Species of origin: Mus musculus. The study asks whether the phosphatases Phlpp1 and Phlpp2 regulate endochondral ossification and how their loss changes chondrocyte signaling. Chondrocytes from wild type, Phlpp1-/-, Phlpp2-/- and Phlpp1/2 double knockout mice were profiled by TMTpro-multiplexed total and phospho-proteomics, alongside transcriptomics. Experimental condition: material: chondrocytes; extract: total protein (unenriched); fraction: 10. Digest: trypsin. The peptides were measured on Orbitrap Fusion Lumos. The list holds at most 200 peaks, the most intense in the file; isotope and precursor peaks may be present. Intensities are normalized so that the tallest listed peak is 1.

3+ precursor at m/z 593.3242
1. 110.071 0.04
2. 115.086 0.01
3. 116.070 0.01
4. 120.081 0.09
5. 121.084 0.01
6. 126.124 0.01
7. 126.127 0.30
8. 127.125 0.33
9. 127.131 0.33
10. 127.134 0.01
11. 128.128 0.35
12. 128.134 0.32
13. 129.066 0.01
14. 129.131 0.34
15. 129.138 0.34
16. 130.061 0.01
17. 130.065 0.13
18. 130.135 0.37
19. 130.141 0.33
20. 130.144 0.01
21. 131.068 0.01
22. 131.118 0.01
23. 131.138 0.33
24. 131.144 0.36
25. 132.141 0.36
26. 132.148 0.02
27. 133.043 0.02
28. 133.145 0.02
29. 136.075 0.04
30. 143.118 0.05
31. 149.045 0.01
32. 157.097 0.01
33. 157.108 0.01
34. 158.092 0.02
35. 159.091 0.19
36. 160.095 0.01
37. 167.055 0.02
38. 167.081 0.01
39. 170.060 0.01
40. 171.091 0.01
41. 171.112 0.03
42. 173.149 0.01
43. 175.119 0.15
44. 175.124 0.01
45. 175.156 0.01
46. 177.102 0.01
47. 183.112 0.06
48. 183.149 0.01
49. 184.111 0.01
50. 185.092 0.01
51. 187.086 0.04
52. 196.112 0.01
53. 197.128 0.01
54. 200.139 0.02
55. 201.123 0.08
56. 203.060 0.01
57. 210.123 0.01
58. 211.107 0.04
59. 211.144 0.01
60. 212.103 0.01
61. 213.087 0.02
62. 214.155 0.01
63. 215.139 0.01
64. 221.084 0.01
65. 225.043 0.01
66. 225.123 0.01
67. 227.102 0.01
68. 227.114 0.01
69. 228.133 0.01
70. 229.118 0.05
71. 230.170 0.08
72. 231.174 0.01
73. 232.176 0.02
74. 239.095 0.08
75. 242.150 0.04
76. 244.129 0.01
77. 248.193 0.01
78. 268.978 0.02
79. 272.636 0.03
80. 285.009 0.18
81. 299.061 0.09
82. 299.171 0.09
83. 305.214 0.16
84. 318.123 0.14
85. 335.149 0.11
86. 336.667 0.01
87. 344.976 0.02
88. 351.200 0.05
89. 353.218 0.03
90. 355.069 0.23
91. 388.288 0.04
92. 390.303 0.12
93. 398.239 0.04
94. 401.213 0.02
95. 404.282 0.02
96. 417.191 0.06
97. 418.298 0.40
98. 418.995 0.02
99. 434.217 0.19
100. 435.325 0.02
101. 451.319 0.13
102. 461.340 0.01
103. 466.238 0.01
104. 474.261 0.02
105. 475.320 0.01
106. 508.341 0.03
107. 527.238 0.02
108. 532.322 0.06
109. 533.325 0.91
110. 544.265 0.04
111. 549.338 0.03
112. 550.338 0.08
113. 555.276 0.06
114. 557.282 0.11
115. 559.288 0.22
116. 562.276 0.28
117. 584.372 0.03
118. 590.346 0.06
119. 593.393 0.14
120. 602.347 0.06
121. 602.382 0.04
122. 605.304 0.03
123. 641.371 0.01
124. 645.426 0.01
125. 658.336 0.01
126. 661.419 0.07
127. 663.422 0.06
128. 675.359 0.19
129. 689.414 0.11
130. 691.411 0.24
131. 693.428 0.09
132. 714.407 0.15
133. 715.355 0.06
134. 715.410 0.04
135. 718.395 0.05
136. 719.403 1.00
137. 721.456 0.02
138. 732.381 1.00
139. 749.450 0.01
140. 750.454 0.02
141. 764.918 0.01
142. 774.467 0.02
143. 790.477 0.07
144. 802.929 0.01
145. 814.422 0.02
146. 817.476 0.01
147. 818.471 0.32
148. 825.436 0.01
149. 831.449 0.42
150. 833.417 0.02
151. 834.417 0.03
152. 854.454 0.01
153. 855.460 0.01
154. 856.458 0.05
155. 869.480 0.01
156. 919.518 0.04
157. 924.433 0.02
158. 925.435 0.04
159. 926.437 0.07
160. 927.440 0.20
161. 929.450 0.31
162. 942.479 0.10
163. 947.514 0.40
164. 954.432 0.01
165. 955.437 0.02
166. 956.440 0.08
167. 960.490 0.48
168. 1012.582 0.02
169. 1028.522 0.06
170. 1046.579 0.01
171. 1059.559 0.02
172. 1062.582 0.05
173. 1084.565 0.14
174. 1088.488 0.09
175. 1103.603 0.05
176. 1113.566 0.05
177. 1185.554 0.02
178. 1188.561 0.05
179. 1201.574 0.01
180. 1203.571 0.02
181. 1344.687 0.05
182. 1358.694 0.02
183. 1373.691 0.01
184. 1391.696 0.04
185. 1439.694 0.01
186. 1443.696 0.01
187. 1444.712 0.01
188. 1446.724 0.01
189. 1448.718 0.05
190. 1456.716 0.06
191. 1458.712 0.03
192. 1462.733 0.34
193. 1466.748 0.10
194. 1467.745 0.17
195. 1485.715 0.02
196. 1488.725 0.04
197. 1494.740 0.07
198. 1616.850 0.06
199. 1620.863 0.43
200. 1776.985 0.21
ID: [TMTpro]-LDWVEVGLQVC[Carbamidomethyl]R (almost certain, 99%)
Mods: a TMTpro tag on the N-terminus and carbamidomethylation on C11
Calculated mass: 1776.9517 Da
Bond coverage: 11 of 11
Source protein: Pre-mRNA-processing-splicing factor 8 (Prpf8, Q99PV0)
Protein positions: 487-498
Taxon: Mus musculus
Neutral mass: 1776.951 Da
Assigned peaks: 719.403 [b3] | 732.381 [y6] | 533.325 [b2] | 960.490 [y8] | 831.449 [y7] | 947.514 [b5] | 418.298 [b1] | 130.135 [reporter] | 132.141 [reporter] | 131.144 [reporter] | 128.128 [reporter] | 129.131 [reporter] | 129.138 [reporter] | 131.138 [reporter] | 127.125 [reporter] | 130.141 [reporter] | 127.131 [reporter] | 128.134 [reporter] | 818.471 [b4] | 126.127 [reporter] | 562.276 [y4] | 691.411 [a3] | 675.359 [y5] | 159.091 [imm W] | 434.217 [y3] | 305.214 [cleaved tag] | 175.119 [y1] | 318.123 [y2-NH3] | 390.303 [a1] | 335.149 [y2] | 942.479 [y8-H2O] | 299.171 [int GLQ] | 201.123 [int VE-CO] | 790.477 [a4] | 417.191 [y3-NH3] | 715.355 [y6-NH3] | 143.118 [int GL-CO] | 229.118 [int VE] | 1103.603 [b7] | 242.150 [int LQ] | 211.107 [int VE-H2O] | 919.518 [a5] | 398.239 [int VGLQ] | 544.265 [y4-H2O] | 171.112 [int GL] | 158.092 [y1-NH3] | 132.148 [reporter] | 133.043 [imm C(cam)] | 1059.559 [y9] | 133.145 [reporter] | 200.139 [int QV-CO] | 814.422 [y7-NH3] | 1046.579 [b6] | 157.097 [int VG] | 160.095 [imm W iso1] | 126.124 [reporter] | 157.108 [y1-H2O] | 658.336 [y5-NH3] | 228.133 [int QV] | 130.144 [reporter] | 127.134 [reporter] | 214.155 [int LQ-CO]